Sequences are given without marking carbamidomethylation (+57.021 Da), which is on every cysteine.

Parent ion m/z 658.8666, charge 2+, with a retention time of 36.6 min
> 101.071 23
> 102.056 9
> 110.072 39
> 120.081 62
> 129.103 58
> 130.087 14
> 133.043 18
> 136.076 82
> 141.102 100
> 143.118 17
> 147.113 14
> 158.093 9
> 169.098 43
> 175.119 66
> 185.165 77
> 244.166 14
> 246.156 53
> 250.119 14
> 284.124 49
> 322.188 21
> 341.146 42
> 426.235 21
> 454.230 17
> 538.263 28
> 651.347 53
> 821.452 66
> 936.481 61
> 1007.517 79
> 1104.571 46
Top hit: LVPADGILYEAR
Confidence: almost certain
Molecular formula: C60H97N15O18
Theoretical neutral mass: 1315.7136 Da
Matched intensity: 74%
Protein's organism: Equus caballus
Order not shown by the fragments: L1-V2, G6-I7, Y9-E10
Explained peaks:
> 101.071 23 <?>
> 102.056 9 <immonium E>
> 110.072 39 <?>
> 120.081 62 <?>
> 129.103 58 <?>
> 130.087 14 <?>
> 133.043 18 <?>
> 136.076 82 <immonium Y>
> 141.102 100 <PA-CO internal>
> 143.118 17 <?>
> 147.113 14 <?>
> 158.093 9 <y(1)-NH3>
> 169.098 43 <PA internal>
> 175.119 66 <y(1)>
> 185.165 77 <a(2)>
> 244.166 14 <?>
> 246.156 53 <y(2)>
> 250.119 14 <?>
> 284.124 49 <PAD internal>
> 322.188 21 <?>
> 341.146 42 <PADG internal>
> 426.235 21 <?>
> 454.230 17 <PADGI internal>
> 538.263 28 <y(4)>
> 651.347 53 <y(5)>
> 821.452 66 <y(7)>
> 936.481 61 <y(8)>
> 1007.517 79 <y(9)>
> 1104.571 46 <y(10)>

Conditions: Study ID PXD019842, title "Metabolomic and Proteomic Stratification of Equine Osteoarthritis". Sampled organism(s): Equus caballus. Recorded for this sample: material: synovial fluid; extract: native (no depletion). Digestion protease: trypsin. The data come from Q Exactive.